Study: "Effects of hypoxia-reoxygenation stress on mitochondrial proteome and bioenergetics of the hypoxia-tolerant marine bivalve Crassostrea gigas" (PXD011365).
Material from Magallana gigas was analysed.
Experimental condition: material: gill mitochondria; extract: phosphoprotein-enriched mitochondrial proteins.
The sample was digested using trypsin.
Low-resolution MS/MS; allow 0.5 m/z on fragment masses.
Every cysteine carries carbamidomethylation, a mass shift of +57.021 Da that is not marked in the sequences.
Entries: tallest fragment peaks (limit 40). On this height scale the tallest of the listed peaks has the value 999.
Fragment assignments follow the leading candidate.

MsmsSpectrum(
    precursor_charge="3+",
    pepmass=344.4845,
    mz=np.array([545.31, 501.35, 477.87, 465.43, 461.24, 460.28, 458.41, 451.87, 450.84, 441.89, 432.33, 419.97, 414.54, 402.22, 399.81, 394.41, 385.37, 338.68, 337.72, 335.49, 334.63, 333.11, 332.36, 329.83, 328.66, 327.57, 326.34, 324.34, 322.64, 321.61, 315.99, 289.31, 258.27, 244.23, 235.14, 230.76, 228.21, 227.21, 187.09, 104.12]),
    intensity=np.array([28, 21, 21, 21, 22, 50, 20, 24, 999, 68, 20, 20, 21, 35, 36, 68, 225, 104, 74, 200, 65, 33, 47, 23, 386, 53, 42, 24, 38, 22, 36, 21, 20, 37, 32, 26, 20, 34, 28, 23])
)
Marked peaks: 289.31 y2+ +NR, 402.22 y3+ +I, 385.37 y6++ +DHD, 450.84 y7++ +M, 235.14 a2+, 338.68 parent-H2O+++
ID: MMDHDINR
Assignment confidence: firm, 99%
Modifications: none | Elemental formula: C40H66N14O14S2 | Calculated mass: 1030.4324 Da | Precursor mass error: -0.7 ppm | Cleavages seen: 4 of 7 | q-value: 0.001